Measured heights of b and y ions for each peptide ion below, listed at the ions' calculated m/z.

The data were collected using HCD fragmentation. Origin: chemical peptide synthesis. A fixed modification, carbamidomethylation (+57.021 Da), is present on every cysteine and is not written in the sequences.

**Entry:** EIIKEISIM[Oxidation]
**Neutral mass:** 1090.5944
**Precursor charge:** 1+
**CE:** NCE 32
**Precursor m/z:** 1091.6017
Product m/z|Intensity|assignment
166.053|11|y1+
243.134|48|b2+
279.137|7|y2+
356.218|19|b3+
366.169|5|y3+
479.253|4|y4+
484.313|28|b4+
608.296|3|y5+
613.356|100|b5+
726.440|58|b6+
736.391|20|y6+
813.472|25|b7+
849.475|8|y7+
926.556|16|b8+
END

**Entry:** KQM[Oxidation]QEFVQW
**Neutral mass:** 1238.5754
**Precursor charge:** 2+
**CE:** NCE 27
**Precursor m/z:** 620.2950
Product m/z|Intensity|assignment
205.097|67|y1+
257.161|2|b2+
331.152|14|b5++
333.156|43|y2+
404.196|4|b3+
404.687|19|b6++
432.224|5|y3+
454.221|10|b7++
518.250|4|b8++
532.255|6|b4+
579.293|3|y4+
661.297|37|b5+
708.335|1|y5+
808.366|78|b6+
836.394|1|y6+
907.434|100|b7+
983.429|1|y7+
1035.493|64|b8+
END

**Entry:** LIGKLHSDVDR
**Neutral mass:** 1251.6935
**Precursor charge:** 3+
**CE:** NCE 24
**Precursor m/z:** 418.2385
Product m/z|Intensity|assignment
175.119|4|y1+
227.175|7|b2+
331.721|1|b6++
364.670|1|y6++
389.214|1|y3+
421.212|3|y7++
485.259|1|y8++
504.241|2|y4+
513.770|100|y9++
539.798|1|b10++
570.312|29|y10++
591.273|6|y5+
728.332|4|y6+
841.416|1|y7+
END

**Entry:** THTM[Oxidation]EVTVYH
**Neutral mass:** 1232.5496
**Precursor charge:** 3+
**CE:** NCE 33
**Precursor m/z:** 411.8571
Product m/z|Intensity|assignment
156.077|100|y1+
239.114|13|b2+
244.102|1|b4++
308.623|1|b5++
319.140|22|y2+
340.162|7|b3+
418.208|4|y3+
487.197|11|b4+
519.256|10|y4+
616.240|10|b5+
END

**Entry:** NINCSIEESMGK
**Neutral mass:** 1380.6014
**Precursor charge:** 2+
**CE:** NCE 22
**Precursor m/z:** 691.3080
Product m/z|Intensity|assignment
147.113|2|y1+
204.134|7|y2+
228.134|45|b2+
335.175|4|y3+
342.177|7|b3+
422.207|9|y4+
502.208|8|b4+
520.723|2|y9++
551.249|7|y5+
577.744|30|y10++
589.240|2|b5+
634.286|9|y11++
680.292|17|y6+
702.324|2|b6+
793.376|8|y7+
831.367|2|b7+
880.408|22|y8+
960.409|2|b8+
1040.439|24|y9+
1047.441|2|b9+
1154.482|100|y10+
END

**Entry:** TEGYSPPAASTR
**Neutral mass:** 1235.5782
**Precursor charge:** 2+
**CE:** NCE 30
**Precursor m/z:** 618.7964
Product m/z|Intensity|assignment
175.119|9|y1+
231.098|43|b2+
288.119|31|b3+
301.666|2|y6++
350.193|36|y7++
363.199|4|y3+
393.709|4|y8++
434.236|2|y4+
451.182|4|b4+
538.214|5|b5+
602.326|17|y6+
699.378|100|y7+
786.410|72|y8+
949.474|11|y9+
1006.495|45|y10+
END

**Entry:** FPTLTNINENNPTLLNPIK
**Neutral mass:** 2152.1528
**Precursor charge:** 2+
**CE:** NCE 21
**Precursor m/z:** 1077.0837
Product m/z|Intensity|assignment
147.113|4|y1+
245.128|9|b2+
346.176|9|b3+
357.250|87|y3+
459.260|18|b4+
471.293|86|y4+
560.308|37|b5+
584.377|34|y5+
674.351|20|b6+
697.461|16|y6+
787.435|62|b7+
895.561|54|y8+
901.478|12|b8+
904.499|18|y16++
955.023|10|y17++
1003.549|27|y18++
1009.604|20|y9+
1030.520|23|b9+
1123.647|35|y10+
1144.563|16|b10+
1252.690|32|y11+
1258.606|29|b11+
1366.733|100|y12+
1479.817|26|y13+
1569.791|19|b14+
1593.859|43|y14+
1682.875|27|b15+
1694.907|39|y15+
1796.918|30|b16+
END

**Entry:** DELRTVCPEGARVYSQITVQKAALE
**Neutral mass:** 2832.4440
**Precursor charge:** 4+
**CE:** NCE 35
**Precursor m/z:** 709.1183
Product m/z|Intensity|assignment
148.060|100|y1+
245.077|20|b2+
261.145|25|y2+
308.158|4|b5++
357.693|3|b6++
379.724|4|y7++
437.708|6|b7++
514.262|5|b4+
531.314|14|y5+
578.656|4|y16+++
615.310|8|b5+
659.372|27|y6+
692.677|11|b18+++
714.378|20|b6+
742.370|12|b13++
758.441|15|y7+
768.386|9|b20+++
823.901|10|b14++
859.488|19|y8+
874.409|18|b7+
931.447|61|b16++
980.529|5|y18++
987.989|10|b17++
1038.513|8|b18++
1088.047|5|b19++
1152.076|5|b20++
1160.602|6|y21++
END

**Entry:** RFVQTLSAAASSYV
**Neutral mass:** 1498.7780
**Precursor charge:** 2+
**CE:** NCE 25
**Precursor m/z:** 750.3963
Product m/z|Intensity|assignment
118.086|2|y1+
281.150|52|y2+
304.177|1|b2+
368.182|8|y3+
403.245|4|b3+
416.737|2|b7++
452.256|17|b8++
455.214|9|y4+
487.775|100|b9++
523.293|84|b10++
526.251|6|y5+
531.304|7|b4+
566.809|11|b11++
597.288|4|y6+
632.352|5|b5+
668.325|2|y7+
691.857|2|b13++
745.436|19|b6+
755.357|2|y8+
832.468|9|b7+
903.505|22|b8+
974.542|29|b9+
1045.579|35|b10+
1132.611|18|b11+
1219.643|36|b12+
1382.706|2|b13+
END

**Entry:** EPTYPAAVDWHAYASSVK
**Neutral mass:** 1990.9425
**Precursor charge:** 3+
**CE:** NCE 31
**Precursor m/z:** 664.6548
Product m/z|Intensity|assignment
147.113|10|y1+
227.103|1|b2+
246.181|4|y2+
328.150|1|b3+
333.213|2|y3+
420.245|6|y4+
431.725|5|y8++
491.282|6|y5+
524.764|13|y9++
582.278|7|y10++
631.812|8|y11++
654.346|11|y6+
667.330|24|y12++
702.849|16|y13++
725.383|22|y7+
751.375|100|y14++
832.907|6|y15++
862.442|18|y8+
1048.521|14|y9+
1163.548|20|y10+
1262.616|6|y11+
1333.654|6|y12+
1404.691|1|y13+
END

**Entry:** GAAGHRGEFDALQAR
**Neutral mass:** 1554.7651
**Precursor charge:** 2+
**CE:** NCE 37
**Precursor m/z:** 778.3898
Product m/z|Intensity|assignment
129.066|5|b2+
175.119|40|y1+
200.103|3|b3+
246.156|9|y2+
374.215|7|y3+
394.183|14|b5+
487.299|6|y4+
499.726|27|b10++
535.244|38|b11++
550.284|11|b6+
558.336|100|y5+
581.802|2|y10++
591.786|11|b12++
650.331|6|y11++
655.815|8|b13++
673.363|8|y6+
678.842|1|y12++
691.334|4|b14++
714.361|34|y13++
736.349|10|b8+
820.431|15|y7+
883.417|2|b9+
949.474|6|y8+
998.444|79|b10+
1006.495|54|y9+
1069.481|15|b11+
1182.565|18|b12+
1310.624|7|b13+
1381.661|2|b14+
END